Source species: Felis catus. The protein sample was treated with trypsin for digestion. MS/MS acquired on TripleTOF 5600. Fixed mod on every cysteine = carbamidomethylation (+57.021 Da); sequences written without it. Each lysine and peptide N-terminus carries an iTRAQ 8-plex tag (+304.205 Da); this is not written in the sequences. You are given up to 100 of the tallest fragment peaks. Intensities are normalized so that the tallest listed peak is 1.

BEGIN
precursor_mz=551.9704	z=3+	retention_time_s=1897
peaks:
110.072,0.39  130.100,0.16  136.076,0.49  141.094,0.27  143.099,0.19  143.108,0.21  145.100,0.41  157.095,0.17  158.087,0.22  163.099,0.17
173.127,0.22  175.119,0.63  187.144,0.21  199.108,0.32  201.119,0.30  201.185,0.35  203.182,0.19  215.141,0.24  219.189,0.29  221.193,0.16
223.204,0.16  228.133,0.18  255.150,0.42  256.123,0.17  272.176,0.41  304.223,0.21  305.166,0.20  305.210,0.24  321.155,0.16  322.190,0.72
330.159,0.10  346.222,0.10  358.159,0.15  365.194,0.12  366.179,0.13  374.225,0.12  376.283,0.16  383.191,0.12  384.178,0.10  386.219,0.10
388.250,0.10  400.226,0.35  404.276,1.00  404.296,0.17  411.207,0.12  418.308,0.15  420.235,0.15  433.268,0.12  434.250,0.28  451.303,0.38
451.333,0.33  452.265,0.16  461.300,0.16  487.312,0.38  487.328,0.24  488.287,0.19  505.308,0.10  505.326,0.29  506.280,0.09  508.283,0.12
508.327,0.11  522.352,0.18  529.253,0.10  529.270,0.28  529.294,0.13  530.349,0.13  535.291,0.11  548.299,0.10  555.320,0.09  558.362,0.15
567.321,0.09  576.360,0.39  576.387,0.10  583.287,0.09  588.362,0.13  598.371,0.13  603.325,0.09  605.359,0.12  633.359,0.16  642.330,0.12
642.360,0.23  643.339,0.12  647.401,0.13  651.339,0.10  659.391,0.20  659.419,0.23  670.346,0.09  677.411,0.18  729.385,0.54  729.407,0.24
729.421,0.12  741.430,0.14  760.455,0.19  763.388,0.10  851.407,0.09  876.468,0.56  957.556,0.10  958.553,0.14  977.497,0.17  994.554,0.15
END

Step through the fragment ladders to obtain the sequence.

Precursor: m/z 551.9704; charge: 3+; neutral mass: 1652.889 Da.

With water plus a proton (19.018) as the starting point, the y ladder from the C-terminus reads:
y1 175.119: +156.101 = R
y2 272.176: +97.057 = P
y3 400.226: +128.050 = Q
y4 529.270: +129.044 = E
y5 642.360: +113.090 = L/I
y6 729.385: +87.025 = S
y7 876.468: +147.083 = F
y8 977.497: +101.029 = T
Beyond the last y ion, up to the whole peptide (MH+): 676.40 = a gap, left open

b series (read from the N-terminus; start 1.007, a proton):
b1 404.276: +403.269 = V with the terminal +304.21
b2 505.326: +101.050 = T
b3 576.360: +71.034 = A
b4 677.411: +101.051 = T

The peptide matched here is VTATTFSLEQPR; its mass is calculated as 1652.904 Da. Telling L from I takes more than these masses.

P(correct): 0.99
Fragment ions: b1 at 404.276, y1 at 175.119, y7 at 876.468, y6 at 729.385, y2 at 272.176, b3 at 576.360, b2-H2O at 487.312, y3 at 400.226, b2 at 505.326, y4 at 529.270, intact tag at 305.210, y5 at 642.360, b4-H2O at 659.391, b5-H2O at 760.455, b4 at 677.411, y8 at 977.497, a1 at 376.283, b3-H2O at 558.362, b7-H2O at 994.554, y6 2+ at 365.194